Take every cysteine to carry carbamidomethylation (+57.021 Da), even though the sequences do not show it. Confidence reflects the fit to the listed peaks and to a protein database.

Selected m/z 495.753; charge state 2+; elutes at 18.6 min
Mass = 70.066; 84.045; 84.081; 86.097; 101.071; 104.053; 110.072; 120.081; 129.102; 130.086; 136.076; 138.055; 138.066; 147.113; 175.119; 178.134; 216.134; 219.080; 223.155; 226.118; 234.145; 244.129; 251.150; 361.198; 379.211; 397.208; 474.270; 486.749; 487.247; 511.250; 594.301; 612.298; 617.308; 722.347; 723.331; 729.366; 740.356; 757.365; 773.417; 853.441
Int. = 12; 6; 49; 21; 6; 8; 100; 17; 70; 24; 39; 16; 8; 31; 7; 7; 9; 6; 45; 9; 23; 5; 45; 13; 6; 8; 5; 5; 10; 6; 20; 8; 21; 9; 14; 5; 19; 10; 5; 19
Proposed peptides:
#1 HLQTNYSK (confidence 99%)
Modifications: none
Theoretical neutral mass: 989.4930 Da
Explained intensity: 82%
Bonds covered: 7 of 7
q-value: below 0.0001
Organism: Mus musculus
Neutral mass: 989.491 Da
Order taken from the database: none
Fragment annotation: 110.072: immonium H, 129.102: y1-H2O, 84.081: immonium K-NH3, 223.155: a2, 251.150: b2, 136.076: immonium Y, 147.113: y1, 130.086: y1-NH3, 234.145: y2, 86.097: immonium L/I, 594.301: b5, 740.356: y6, 853.441: y7, 723.331: y6-NH3, 361.198: b3-H2O, 757.365: b6, 216.134: y2-H2O, 722.347: y6-H2O, 612.298: y5, 397.208: y3, 511.250: y4, 379.211: b3, 84.045: immonium Q-NH3, 101.071: immonium Q, 486.749: p-H2O(2+), 729.366: a6

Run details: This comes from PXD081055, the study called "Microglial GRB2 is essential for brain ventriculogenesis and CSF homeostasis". Sample from Mus musculus. Sample details: material: whole brain; genotype: microglia-specific Grb2 knockout (Cx3cr1-Cre Grb2 fl/fl); health: hydrocephalus. The protein sample was treated with trypsin for digestion. Spectra from Q Exactive Plus, fragmentation method HCD.